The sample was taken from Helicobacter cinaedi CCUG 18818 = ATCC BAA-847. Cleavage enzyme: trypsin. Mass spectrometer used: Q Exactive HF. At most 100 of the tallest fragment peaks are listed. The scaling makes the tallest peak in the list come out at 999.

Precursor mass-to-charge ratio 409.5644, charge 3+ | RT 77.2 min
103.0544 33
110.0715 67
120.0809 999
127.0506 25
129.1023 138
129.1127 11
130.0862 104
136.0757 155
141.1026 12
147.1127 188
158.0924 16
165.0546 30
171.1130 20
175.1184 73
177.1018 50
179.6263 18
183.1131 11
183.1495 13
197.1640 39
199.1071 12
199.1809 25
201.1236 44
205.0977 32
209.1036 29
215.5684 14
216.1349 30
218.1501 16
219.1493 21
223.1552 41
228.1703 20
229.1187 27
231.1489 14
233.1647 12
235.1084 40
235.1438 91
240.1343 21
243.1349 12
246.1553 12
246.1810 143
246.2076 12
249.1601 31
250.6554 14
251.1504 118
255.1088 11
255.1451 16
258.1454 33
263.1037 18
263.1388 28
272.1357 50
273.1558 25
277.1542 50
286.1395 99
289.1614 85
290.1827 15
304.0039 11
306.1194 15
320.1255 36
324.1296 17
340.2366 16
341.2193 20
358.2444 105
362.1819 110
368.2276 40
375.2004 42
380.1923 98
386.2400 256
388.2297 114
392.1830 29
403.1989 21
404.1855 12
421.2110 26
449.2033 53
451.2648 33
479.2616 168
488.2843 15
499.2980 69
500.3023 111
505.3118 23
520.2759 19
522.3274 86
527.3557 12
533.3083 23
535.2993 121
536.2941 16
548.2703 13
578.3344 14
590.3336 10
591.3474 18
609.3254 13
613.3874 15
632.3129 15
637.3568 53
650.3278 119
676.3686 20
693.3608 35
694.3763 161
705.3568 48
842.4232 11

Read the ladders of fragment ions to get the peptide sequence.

The 3+ precursor at m/z 409.5644 corresponds to a neutral mass of 1225.671 Da.

Start at 19.018 (water plus a proton) and follow the y series from the C-terminus:
y1 147.1127: +128.0949 = K
y2 246.1810: +99.0683 = V
y4 522.3274: +276.1464 = a gap that fits L/I + Y (order open)
y5 637.3568: +115.0294 = D
y6 694.3763: +57.0195 = G
From the final y ion to the full peptide (MH+): 532.30 = a gap that this step does not resolve

The b series is read from the N-terminus and starts from a proton (1.007):
b2 216.1349: +215.1276 = a gap that fits K + S (order open)
b3 273.1558: +57.0209 = G
b4 386.2400: +113.0842 = L/I
b5 533.3083: +147.0683 = F
b6 590.3336: +57.0253 = G
b7 705.3568: +115.0232 = D

What the steps support is [215.1276 Da]GLFGD[276.1464 Da]VK; they leave the rest open. L = Leu or Ile.

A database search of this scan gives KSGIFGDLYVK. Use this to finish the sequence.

KS accounts for the 215.1276 gap (calc. 215.127).
LY accounts for the 276.1464 gap (calc. 276.147).
Calculated mass 1225.671 Da; observed 1225.671 Da.

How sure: secure, 99%
Peak assignments: 120.0809: F immonium, 129.1023: y1-H2O, 130.0862: y1-NH3, 136.0757: Y immonium, 147.1127: y1, 171.1130: internal GI, 177.1018: internal FG-CO, 199.1071: b2-NH3, 201.1236: internal DL-CO, 205.0977: internal FG, 216.1349: b2, 228.1703: y2-H2O, 229.1187: internal DL, 235.1438: internal YV-CO, 240.1343: internal SGI-H2O, 246.1810: y2, 249.1601: internal LY-CO, 255.1451: b3-H2O, 258.1454: internal SGI, 263.1388: internal YV, 273.1558: b3, 277.1542: internal LY, 286.1395: internal GDL, 320.1255: internal FGD, 358.2444: a4, 368.2276: b4-H2O, 375.2004: internal GIFG, 386.2400: b4, 392.1830: internal DLY, 449.2033: internal GDLY, 505.3118: a5, 522.3274: y4, 533.3083: b5, 590.3336: b6, 637.3568: y5, 676.3686: y6-H2O, 694.3763: y6, 705.3568: b7
Further peaks fit a co-eluting peptide: HLEVVDFVNR/3 at m/z 409.89, with 175.1184: y1, 251.1504: b2, 289.1614: y2, 380.1923: b3, 388.2297: y3, 479.2616: b4, 535.2993: y4, 650.3278: y5, 693.3608: b6